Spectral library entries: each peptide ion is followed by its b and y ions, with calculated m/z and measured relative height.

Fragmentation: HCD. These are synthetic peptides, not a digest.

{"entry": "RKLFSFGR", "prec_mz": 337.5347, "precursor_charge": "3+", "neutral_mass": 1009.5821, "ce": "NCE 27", "mz_array": [175.119, 190.108, 199.647, 232.140, 233.624, 273.182, 285.203, 307.158, 316.698, 379.209, 398.287, 466.241, 545.356, 613.309, 632.388, 726.393], "intensity_array": [14, 3, 5, 36, 3, 8, 16, 1, 3, 65, 18, 100, 6, 17, 2, 2], "assignment": ["y1+", "y3++", "b3++", "y2+", "y4++", "b4++", "b2+", "y5++", "b5++", "y3+", "b3+", "y4+", "b4+", "y5+", "b5+", "y6+"]}

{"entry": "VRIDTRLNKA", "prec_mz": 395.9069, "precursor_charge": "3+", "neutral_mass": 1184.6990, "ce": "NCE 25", "mz_array": [218.150, 256.177, 351.716, 371.222, 427.764, 465.772, 484.288, 484.785, 548.833], "intensity_array": [1, 1, 100, 4, 1, 1, 80, 13, 15], "assignment": ["y2+", "b2+", "y6++", "b6++", "b7++", "y8++", "b4+", "b8++", "b9++"]}

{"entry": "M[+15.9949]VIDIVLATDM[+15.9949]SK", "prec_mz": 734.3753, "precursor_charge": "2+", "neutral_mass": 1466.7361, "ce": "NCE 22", "mz_array": [234.145, 247.111, 360.195, 381.180, 475.222, 496.207, 588.306, 597.255, 668.292, 687.375, 781.376, 800.459, 871.496, 880.444, 972.543, 993.529, 1108.555, 1221.640], "intensity_array": [4, 67, 79, 8, 54, 21, 62, 50, 83, 50, 88, 29, 21, 100, 8, 25, 79, 67], "assignment": ["y2+", "b2+", "b3+", "y3+", "b4+", "y4+", "b5+", "y5+", "y6+", "b6+", "y7+", "b7+", "b8+", "y8+", "b9+", "y9+", "y10+", "y11+"]}